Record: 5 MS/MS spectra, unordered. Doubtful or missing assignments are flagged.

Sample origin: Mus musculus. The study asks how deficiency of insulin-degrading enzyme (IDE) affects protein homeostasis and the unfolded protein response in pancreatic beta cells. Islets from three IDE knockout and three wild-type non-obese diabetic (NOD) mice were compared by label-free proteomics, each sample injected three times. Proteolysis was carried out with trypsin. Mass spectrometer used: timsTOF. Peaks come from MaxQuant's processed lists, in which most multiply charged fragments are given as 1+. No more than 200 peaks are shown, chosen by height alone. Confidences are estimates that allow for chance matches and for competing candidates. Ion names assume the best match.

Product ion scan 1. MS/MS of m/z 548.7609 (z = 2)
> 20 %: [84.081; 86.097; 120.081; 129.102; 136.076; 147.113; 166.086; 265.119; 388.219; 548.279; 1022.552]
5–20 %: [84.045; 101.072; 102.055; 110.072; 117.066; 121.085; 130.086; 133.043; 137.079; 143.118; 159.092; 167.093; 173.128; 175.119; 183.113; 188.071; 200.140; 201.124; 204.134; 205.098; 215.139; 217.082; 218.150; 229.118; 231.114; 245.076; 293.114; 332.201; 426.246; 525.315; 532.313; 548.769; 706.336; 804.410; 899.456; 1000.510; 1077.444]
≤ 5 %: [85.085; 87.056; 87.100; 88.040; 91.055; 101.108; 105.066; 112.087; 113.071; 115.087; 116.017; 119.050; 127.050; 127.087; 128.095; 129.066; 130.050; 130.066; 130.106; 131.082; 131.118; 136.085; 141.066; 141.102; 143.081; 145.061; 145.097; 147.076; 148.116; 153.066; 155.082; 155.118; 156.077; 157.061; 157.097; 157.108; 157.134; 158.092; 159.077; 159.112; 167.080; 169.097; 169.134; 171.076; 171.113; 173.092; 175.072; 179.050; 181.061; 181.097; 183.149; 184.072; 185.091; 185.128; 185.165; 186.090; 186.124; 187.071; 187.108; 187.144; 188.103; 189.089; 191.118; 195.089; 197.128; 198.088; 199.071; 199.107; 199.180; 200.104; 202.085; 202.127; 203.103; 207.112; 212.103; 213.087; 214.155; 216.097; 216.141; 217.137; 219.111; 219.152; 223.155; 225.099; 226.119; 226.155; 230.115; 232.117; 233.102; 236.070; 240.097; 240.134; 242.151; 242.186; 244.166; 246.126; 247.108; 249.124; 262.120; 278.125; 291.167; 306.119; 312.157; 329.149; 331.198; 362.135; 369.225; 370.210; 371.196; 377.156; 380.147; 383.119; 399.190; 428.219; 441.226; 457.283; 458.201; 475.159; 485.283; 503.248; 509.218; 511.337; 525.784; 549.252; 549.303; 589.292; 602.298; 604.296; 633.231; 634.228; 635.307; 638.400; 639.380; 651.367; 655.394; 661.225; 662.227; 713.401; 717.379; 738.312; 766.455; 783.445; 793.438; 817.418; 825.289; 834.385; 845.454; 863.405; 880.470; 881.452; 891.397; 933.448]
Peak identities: none
Rank 1: no peptide assigned
Measured neutral mass: 1095.507 Da

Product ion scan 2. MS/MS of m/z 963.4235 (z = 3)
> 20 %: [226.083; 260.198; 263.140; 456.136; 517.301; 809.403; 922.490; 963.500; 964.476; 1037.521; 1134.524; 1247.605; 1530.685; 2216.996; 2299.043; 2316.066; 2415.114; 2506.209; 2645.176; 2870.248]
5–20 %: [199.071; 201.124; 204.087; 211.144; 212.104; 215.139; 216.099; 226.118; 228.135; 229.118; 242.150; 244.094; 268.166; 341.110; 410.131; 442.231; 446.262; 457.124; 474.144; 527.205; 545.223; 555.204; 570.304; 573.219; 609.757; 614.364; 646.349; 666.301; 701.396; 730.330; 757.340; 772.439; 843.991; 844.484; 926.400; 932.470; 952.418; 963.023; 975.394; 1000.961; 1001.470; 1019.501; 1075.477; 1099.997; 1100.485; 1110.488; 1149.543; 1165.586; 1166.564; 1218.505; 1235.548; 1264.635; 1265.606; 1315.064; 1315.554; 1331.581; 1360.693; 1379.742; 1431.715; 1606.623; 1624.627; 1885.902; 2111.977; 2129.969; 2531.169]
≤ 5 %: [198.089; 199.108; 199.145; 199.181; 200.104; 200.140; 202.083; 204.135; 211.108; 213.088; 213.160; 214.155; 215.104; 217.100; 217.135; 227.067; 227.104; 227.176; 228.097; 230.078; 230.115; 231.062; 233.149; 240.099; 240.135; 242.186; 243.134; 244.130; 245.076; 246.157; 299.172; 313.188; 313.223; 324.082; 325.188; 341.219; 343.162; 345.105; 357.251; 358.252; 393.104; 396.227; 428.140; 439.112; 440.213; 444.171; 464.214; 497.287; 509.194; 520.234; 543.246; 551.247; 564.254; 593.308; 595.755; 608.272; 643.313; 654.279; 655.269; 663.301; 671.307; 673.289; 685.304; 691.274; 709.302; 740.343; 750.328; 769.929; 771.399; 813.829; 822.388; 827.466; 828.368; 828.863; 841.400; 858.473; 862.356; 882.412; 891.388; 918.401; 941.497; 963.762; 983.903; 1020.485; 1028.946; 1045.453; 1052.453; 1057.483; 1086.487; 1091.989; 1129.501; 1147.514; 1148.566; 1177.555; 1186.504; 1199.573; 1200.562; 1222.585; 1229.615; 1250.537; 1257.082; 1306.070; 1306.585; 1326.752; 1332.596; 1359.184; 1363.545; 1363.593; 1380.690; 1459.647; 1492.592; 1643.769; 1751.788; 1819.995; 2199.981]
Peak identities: 260.198 -> y2 +LK | 446.262 -> y4 +GE | 517.301 -> y5 +A | 646.349 -> y6 +E | 809.403 -> y7 +Y | 922.490 -> y8 +L | 1037.521 -> y9 +D | 1165.586 -> y10 +Q | 1264.635 -> y11 +V | 709.302 -> y12^2+ +D(ca) | 1885.902 -> y16 | 1000.961 -> y17^2+ +D | 2129.969 -> y18 +E | 2216.996 -> y19 +S | 2316.066 -> y20 +V | 2415.114 -> y21 +V | 1265.606 -> y22^2+ +D | 2645.176 -> y23 +D | 244.094 -> b2 +EN | 474.144 -> b4 +DD | 573.219 -> b5 +V | 1624.627 -> b14 | 242.186 -> y2-H2O | 1019.501 -> y9-H2O | 1020.485 -> y9-NH3 | 1148.566 -> y10-NH3 | 1247.605 -> y11-NH3 | 828.368 -> y14-H2O^2+ | 2111.977 -> y18-H2O | 2199.981 -> y19-NH3 | 1099.997 -> y19-H2O^2+ | 1100.485 -> y19-NH3^2+ | 2299.043 -> y20-NH3 | 1149.543 -> y20-H2O^2+ | 1199.573 -> y21-NH3^2+ | 1257.082 -> y22-NH3^2+ | 226.083 -> b2-H2O | 227.067 -> b2-NH3 | 341.110 -> b3-H2O | 456.136 -> b4-H2O | 457.124 -> b4-NH3 | 555.204 -> b5-H2O | 654.279 -> b6-H2O | 655.269 -> b6-NH3 | 1606.623 -> b14-H2O | 216.099 -> a2 | 545.223 -> a5 | 199.145 -> internal VV | 200.140 -> internal VQ-CO | 201.124 -> internal DL-CO | 202.083 -> internal ND-CO | 213.160 -> internal LV | 215.104 -> internal DV | 215.139 -> internal EL-CO | 228.135 -> internal VQ | 229.118 -> internal DL | 230.078 -> internal ND | 231.062 -> internal DD | 243.134 -> internal EL | 245.076 -> internal ED | 341.219 -> internal LVQ | 343.162 -> internal VQD | 345.105 -> internal NDD | 444.171 -> internal NDDV | 217.100 -> a2 M+1 | 828.863 -> y14-H2O^2+ M+1 | 1001.470 -> y17^2+ M+1
Rank 1: ENDDVVSEDLVQQDVQDLYEAGELK with a calcium ion in place of two protons (+37.947 Da); the site is not settled
Match probability: 0.90
Also possible: nothing close
Measured neutral mass: 2887.249 Da

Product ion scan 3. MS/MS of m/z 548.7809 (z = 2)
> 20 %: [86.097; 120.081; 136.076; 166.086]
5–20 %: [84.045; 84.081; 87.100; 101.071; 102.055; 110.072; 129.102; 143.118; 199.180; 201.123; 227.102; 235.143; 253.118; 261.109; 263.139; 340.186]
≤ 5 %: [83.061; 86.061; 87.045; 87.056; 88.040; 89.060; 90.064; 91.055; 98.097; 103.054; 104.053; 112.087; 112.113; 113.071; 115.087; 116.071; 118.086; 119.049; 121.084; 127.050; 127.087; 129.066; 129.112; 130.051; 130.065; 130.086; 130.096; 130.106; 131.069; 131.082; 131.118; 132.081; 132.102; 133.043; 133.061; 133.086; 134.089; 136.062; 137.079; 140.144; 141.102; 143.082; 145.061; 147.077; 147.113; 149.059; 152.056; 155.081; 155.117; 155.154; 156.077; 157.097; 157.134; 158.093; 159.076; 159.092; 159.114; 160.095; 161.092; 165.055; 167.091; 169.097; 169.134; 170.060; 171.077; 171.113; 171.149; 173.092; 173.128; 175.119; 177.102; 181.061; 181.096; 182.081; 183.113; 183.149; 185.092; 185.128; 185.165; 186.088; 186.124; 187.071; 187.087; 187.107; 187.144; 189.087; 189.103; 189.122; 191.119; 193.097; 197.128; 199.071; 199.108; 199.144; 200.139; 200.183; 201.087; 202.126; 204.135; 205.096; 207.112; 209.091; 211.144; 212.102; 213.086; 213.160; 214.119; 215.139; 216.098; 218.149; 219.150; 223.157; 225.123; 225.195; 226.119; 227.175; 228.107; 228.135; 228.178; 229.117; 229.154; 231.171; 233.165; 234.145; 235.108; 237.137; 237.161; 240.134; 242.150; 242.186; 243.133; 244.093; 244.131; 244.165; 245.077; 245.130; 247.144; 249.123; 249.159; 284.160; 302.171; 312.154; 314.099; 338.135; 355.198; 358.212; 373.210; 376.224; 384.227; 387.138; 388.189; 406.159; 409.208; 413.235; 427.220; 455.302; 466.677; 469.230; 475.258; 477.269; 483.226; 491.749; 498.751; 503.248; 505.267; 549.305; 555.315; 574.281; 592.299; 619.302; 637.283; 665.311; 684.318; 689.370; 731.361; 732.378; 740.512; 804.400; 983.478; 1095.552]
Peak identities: 166.086 -> y1 +F | 253.118 -> y2 +S | 592.299 -> y5 +PEI | 263.139 -> b2 +YV | 376.224 -> b3 +L | 505.267 -> b4 +E | 731.361 -> b6 +PE | 235.108 -> y2-H2O | 574.281 -> y5-H2O | 245.130 -> b2-H2O | 358.212 -> b3-H2O | 235.143 -> a2 | 477.269 -> a4 | 173.128 -> internal IS-CO | 183.113 -> internal IS-H2O | 185.165 -> internal VL-CO | 199.108 -> internal EP-CO | 201.123 -> internal IS | 209.091 -> internal EP-H2O | 213.160 -> internal VL | 215.139 -> internal LE-CO | 225.123 -> internal LE-H2O | 227.102 -> internal EP | 243.133 -> internal LE | 340.186 -> internal LEP | 427.220 -> internal PEIS | 469.230 -> internal LEPE | 84.045 -> immonium E-H2O | 86.097 -> immonium L/I | 102.055 -> immonium E | 120.081 -> immonium F | 136.076 -> immonium Y | 87.100 -> immonium L/I M+1 | 121.084 -> immonium F M+1 | 137.079 -> immonium Y M+1 | 167.091 -> y1 M+1 | 202.126 -> internal IS M+1 | 228.107 -> internal EP M+1
Rank 1: YVLEPEISF
Match probability: 0.70
Also possible: nothing close
Measured neutral mass: 1095.547 Da

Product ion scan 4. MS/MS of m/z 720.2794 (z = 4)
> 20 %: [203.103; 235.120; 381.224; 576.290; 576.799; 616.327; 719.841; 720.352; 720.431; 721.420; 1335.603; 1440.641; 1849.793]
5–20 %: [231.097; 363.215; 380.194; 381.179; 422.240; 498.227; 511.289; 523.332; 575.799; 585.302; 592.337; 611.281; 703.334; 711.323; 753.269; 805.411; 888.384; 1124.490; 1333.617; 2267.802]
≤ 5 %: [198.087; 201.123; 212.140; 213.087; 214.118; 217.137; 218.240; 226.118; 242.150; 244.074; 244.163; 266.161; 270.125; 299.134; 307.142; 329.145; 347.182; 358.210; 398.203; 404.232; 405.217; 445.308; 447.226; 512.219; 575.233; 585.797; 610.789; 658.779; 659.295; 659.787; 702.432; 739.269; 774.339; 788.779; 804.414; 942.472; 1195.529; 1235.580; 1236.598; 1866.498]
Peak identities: 381.224 -> y3 +PHK | 611.281 -> y5 +DD | 774.339 -> y6 +Y | 888.384 -> y7 +N | 231.097 -> b2 +TE | 753.269 -> b18^2+ | 266.161 -> y2-H2O | 363.215 -> y3-H2O | 213.087 -> b2-H2O | 203.103 -> a2
Rank 1: TENAGDQHGGGGGGGSGAAGGGGGENYDDPHK with a calcium ion in place of two protons (+37.947 Da) (unlocalised)
Match probability: 0.40
Also possible: nothing close
Measured neutral mass: 2877.088 Da

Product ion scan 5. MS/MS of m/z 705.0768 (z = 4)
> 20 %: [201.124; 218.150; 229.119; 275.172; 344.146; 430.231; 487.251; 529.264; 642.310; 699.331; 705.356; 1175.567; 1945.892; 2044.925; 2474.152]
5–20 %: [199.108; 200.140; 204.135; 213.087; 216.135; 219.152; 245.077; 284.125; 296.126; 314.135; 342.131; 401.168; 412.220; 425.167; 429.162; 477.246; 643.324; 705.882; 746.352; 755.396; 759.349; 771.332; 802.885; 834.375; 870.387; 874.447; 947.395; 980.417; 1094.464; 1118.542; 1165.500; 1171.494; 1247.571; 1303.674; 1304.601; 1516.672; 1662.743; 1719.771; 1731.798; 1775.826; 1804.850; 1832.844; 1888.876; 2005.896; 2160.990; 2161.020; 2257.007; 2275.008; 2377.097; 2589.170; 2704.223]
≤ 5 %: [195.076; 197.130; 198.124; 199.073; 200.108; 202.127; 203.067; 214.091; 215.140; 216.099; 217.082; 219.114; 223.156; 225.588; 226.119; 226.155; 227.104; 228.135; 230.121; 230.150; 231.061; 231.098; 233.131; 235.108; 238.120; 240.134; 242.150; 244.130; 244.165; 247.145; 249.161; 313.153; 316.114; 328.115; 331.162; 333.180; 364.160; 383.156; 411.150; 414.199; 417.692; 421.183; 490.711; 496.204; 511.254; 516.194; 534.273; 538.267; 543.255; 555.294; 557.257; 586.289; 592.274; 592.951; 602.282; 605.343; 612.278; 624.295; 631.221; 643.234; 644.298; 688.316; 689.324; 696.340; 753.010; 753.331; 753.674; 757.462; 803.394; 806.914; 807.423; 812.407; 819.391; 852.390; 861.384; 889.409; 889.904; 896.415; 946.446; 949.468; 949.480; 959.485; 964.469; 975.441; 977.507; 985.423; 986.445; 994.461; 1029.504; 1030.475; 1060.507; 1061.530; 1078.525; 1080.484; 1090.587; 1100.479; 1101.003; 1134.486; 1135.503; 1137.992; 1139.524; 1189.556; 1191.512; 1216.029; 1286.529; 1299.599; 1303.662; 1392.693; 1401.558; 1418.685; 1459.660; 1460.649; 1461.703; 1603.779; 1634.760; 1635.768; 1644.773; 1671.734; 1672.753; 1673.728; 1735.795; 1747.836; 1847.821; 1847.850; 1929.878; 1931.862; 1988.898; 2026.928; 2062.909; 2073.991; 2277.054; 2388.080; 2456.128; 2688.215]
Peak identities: 218.150 -> y2 +AK | 333.180 -> y3 +D | 430.231 -> y4 +P | 642.310 -> y6 +PD | 755.396 -> y7 +I | 949.468 -> y8 +H(cam) | 1078.525 -> y9 +E | 1175.567 -> y10 +P | 1303.674 -> y11 +K | 1418.685 -> y12 +D | 802.885 -> y13^2+ +W | 1945.892 -> y16 +PED | 2073.991 -> y17 +K | 2161.020 -> y18 +S | 759.349 -> y19^3+ +D | 2377.097 -> y20 +T | 2474.152 -> y21 +P | 2589.170 -> y22 +D | 2704.223 -> y23 +D | 229.119 -> b2 +ID | 344.146 -> b3 +D | 870.387 -> b15^2+ | 2062.909 -> b17 +EH(cam) | 2388.080 -> b20 +IPD | 200.140 -> y2-H2O | 412.220 -> y4-H2O | 624.295 -> y6-H2O | 1060.507 -> y9-H2O | 643.324 -> y11-H2O^2+ | 2456.128 -> y21-H2O | 1080.484 -> b10-H2O | 861.384 -> b15-H2O^2+ | 201.124 -> a2 | 198.124 -> internal SK-H2O | 199.073 -> internal TD-H2O | 199.108 -> internal PT | 203.067 -> internal DS | 213.087 -> internal DP | 216.135 -> internal SK | 217.082 -> internal TD | 226.155 -> internal KP | 227.104 -> internal PE | 231.061 -> internal DD | 244.130 -> internal DK | 245.077 -> internal ED | 284.125 -> internal PDA | 296.126 -> internal DPT-H2O | 313.153 -> internal DSK-H2O | 314.135 -> internal DPT | 328.115 -> internal DDP | 331.162 -> internal DSK | 342.131 -> internal PED | 401.168 -> internal PTDS | 421.183 -> internal PEH(cam) | 425.167 -> internal PDPD | 429.162 -> internal DDPT | 496.204 -> internal PDPDA | 529.264 -> internal PTDSK | 643.234 -> internal PEDWD | 746.352 -> internal PEH(cam)IPD | 771.332 -> internal PEDWDK | 202.127 -> a2 M+1 | 214.091 -> internal DP M+1 | 219.152 -> y2 M+1 | 230.121 -> b2 M+1 | 803.394 -> y13^2+ M+1
Rank 1: IDDPTDSKPEDWDKPEH(cam)IPDPDAK
Match probability: 0.55
Also possible: IDDPTDSKPEDWDKPE(cam)HIPDPDAK, 0.10
The doubt is over which residue is modified.
Measured neutral mass: 2816.278 Da